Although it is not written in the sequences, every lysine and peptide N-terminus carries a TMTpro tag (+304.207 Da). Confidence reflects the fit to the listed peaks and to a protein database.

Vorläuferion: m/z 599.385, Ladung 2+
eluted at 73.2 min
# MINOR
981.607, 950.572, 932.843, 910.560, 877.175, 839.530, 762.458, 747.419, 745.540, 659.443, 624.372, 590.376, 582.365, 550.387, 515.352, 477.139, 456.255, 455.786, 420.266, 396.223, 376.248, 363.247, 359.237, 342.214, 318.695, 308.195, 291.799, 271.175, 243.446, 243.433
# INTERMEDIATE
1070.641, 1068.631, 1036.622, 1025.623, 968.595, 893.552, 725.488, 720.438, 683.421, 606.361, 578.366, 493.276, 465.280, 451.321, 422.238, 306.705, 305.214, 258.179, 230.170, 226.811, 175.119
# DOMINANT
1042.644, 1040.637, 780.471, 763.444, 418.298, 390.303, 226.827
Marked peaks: {"175.119": "y1", "271.175": "y2-NH3", "305.214": "cleaved tag", "308.195": "internal PPL", "342.214": "y6++", "359.237": "y3", "390.303": "a1", "396.223": "internal PLNA", "418.298": "b1", "422.238": "internal PPLN", "456.255": "y4-NH3", "493.276": "internal PPLNA", "515.352": "b2", "590.376": "p-H2O++", "606.361": "internal PPLNAL", "683.421": "y6", "725.488": "b4", "763.444": "y7-NH3", "780.471": "y7", "839.530": "b5", "910.560": "b6"}
First choice: LPPLNALR
Certainty: 0.98
Modifications: only the fixed ones
Formula: C49[13C]7H97N13[15N]2O13
Monoisotopic mass: 1196.7566 Da
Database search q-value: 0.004
Order not fixed by the main ion series: P3-L4

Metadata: The peptides come from proteins digested with trypsin. Data were collected on Orbitrap Fusion Lumos.